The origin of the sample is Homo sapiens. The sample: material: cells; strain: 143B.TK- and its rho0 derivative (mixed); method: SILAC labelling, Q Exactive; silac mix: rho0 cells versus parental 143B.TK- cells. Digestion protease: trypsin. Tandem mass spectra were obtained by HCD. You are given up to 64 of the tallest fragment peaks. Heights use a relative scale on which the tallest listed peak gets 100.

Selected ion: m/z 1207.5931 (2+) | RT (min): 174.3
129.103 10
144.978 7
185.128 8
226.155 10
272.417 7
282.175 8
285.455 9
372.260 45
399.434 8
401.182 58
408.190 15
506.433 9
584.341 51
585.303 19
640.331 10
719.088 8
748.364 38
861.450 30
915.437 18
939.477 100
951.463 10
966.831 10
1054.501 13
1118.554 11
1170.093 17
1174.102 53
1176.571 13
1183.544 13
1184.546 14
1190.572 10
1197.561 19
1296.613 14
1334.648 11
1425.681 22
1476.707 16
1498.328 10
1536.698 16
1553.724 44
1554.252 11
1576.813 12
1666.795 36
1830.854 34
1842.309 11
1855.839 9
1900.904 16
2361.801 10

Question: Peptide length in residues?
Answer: 20 residues.

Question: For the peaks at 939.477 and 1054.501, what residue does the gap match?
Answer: The distance between the peaks is 115.024, which fits the residue mass of aspartate (D), 115.027.

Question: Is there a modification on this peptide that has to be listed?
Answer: No, none.

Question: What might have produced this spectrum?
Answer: VWDIAYLQEIEDPEEPDPKK [confident]

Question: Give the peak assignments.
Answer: {"129.103": "y1-H2O", "185.128": "internal-IA", "226.155": "internal-PK", "372.260": "y3", "401.182": "b3", "584.341": "y5", "585.303": "b5", "748.364": "b6", "861.450": "b7", "915.437": "y15++", "939.477": "y8", "1054.501": "y9", "1118.554": "b9", "1183.544": "y10", "1184.546": "y10 isotope", "1296.613": "y11", "1425.681": "y12", "1536.698": "y13-NH3", "1553.724": "y13", "1666.795": "y14", "1830.854": "b15", "1900.904": "y16"}

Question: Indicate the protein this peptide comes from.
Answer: WD repeat-containing protein 3 (WDR3, Q9UNX4), residues 217 to 236.

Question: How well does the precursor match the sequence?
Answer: The calculated m/z equals 1207.5917; accordingly, the error equals +1.1 ppm.

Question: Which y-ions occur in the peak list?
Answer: y3, y5, y8, y9, y10, y11, y12, y13, y14, y15 and y16.